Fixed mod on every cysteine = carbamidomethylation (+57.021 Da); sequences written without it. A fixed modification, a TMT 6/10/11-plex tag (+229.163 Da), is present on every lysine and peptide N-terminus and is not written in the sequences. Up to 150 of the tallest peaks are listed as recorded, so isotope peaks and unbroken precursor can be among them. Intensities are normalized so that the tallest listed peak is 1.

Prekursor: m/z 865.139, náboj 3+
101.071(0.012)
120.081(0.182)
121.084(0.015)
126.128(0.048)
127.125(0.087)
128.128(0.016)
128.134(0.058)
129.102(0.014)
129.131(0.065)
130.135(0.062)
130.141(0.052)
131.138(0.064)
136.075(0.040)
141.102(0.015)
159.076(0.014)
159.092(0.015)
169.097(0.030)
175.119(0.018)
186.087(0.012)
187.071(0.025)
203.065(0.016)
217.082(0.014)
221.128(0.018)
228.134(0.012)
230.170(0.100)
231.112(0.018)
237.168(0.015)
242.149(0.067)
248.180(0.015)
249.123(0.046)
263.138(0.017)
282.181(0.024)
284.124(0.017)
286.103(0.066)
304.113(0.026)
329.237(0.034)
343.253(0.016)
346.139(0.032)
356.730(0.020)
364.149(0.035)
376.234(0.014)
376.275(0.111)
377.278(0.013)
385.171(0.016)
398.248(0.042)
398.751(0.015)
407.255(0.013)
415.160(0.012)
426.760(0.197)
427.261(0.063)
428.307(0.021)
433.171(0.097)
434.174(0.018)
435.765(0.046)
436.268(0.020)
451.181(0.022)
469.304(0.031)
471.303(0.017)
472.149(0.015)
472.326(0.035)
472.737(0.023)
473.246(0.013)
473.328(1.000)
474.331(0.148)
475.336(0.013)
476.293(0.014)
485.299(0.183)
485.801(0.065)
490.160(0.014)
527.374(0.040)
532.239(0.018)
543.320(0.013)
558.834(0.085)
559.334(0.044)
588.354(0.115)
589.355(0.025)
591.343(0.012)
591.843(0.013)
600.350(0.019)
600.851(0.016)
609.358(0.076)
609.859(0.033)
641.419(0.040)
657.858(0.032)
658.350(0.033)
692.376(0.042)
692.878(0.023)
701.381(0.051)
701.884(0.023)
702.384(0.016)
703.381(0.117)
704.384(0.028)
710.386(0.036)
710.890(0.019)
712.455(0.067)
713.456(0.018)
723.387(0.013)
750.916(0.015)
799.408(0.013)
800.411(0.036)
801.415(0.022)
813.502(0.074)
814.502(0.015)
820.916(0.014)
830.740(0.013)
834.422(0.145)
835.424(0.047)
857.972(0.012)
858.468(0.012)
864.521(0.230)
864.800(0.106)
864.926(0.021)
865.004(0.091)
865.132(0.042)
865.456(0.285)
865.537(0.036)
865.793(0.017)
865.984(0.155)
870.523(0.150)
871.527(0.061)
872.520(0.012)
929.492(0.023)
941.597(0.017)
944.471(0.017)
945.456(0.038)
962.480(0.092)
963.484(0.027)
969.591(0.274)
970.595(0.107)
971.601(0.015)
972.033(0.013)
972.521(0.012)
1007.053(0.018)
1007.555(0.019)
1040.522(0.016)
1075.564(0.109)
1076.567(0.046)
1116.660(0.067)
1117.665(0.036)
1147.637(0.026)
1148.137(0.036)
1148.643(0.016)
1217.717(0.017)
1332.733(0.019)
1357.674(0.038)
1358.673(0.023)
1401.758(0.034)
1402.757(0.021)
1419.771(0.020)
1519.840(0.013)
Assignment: VVVNATGVFTDSVLQMDDPK [99%]
PTMs: only the fixed ones
Elemental formula: C109[13C]8H191N25[15N]2O36S
Calculated mass: 2592.3875 Da
Matched intensity: 59%
Protein: Glycerol-3-phosphate dehydrogenase/oxidase (E8L03_18780, A0ABX6NJK8)
Location: 219-238
Neutral mass: 2592.395 Da
Marked peaks:
- 473.33: y2
- 969.59: b8
- 120.08: immonium F
- 870.52: b7
- 474.33: y2 iso1
- 834.42: y5
- 703.38: y4
- 588.35: y3
- 376.28: y1
- 1075.56: y7
- 970.60: b8 iso1
- 230.17: tag ion
- 962.48: y6
- 127.13: tag reporter
- 813.50: b6
- 242.15: internal LQ
- 712.46: b5
- 1116.66: b9
- 286.10: internal TDS-18
- 129.13: tag reporter
- 131.14: tag reporter
- 130.14: tag reporter
- 871.53: b7 iso1
- 128.13: tag reporter
- 130.14: tag reporter
- 126.13: tag reporter
- 835.42: y5 iso1
- 1076.57: y7 iso1
- 249.12: internal FT
- 865.13: precursor(3+)
- 641.42: b4
- 527.37: b3
- 945.46: y6-17
- 1117.67: b9 iso1
- 364.15: internal FTD
- 1401.76: b12-18
- 329.24: b1
- 346.14: internal FTD-18
- 704.38: y4 iso1
- 963.48: y6 iso1
- 304.11: internal TDS
- 589.36: y3 iso1
- 472.74: y6-18(2+)
- 451.18: internal FTDS
- 1402.76: b12-18 iso1
- 428.31: b2
- 1419.77: b12
- 1332.73: b11
- 713.46: b5 iso1
- 221.13: internal FT-28
- 231.11: internal FT-18
- 944.47: y6-18
- 1217.72: b10
- 941.60: a8
- 203.07: internal DS
- 128.13: tag reporter
- 971.60: b8 iso2
- 814.50: b6 iso1
- 121.08: immonium F iso1
- 237.17: y2(2+)
- 217.08: internal TD
- 490.16: internal QMDD
- 159.08: internal TG
- 475.34: y2 iso2
- 377.28: y1 iso1
- 101.07: immonium Q
- 186.09: internal NA

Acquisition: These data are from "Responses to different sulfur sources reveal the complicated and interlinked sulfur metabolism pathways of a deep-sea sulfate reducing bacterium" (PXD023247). The specimen is from Oceanidesulfovibrio marinus. The sample: run type: fraction series; strain: CS1; material: cells. Digested with trypsin. Acquisition: HCD on Q Exactive Plus.